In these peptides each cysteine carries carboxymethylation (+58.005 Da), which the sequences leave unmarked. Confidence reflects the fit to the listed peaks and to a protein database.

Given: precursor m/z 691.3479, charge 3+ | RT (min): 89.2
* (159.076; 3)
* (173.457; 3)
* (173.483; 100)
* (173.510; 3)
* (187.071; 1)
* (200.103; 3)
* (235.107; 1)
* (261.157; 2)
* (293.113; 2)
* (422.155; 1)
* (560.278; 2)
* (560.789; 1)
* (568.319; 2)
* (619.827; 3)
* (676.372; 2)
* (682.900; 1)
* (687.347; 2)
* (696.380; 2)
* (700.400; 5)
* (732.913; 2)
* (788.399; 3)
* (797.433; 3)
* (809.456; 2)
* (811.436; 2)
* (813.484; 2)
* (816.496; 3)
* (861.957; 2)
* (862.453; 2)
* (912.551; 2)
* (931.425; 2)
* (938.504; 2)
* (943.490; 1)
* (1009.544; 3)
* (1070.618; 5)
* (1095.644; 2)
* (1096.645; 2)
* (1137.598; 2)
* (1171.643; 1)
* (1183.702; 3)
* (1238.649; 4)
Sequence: DAYEELLTQAEIQGHINK (99%)
Modifications: none | Molecular formula: C90H142N24O32 | Monoisotopic mass: 2071.0222 Da | Precursor mass error: -0.2 ppm | Explained intensity: 22% | Bond coverage: 13 of 17 | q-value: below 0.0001 | Stretches of unproven order: D1-A2, G14-I16, N17-K18
Fragment assignments:
- 159.076: a2
- 187.071: b2
- 261.157: y2
- 422.155: int(YEE)
- 560.789: y10-17^2
- 568.319: y5
- 619.827: y11^2
- 676.372: y12^2
- 696.380: y6
- 732.913: y13^2
- 797.433: y14^2
- 809.456: y7
- 861.957: y15^2
- 862.453: y15^2 isotope
- 938.504: y8
- 943.490: y16^2
- 1009.544: y9
- 1137.598: y10
- 1238.649: y11

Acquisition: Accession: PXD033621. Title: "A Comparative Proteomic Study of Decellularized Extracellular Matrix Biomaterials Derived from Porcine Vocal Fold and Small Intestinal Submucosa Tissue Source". The sample analysed here came from Sus scrofa. The sample: material: vocal fold; treatment: decellularized. Proteins were proteolysed with trypsin. These spectra were measured on Orbitrap Fusion.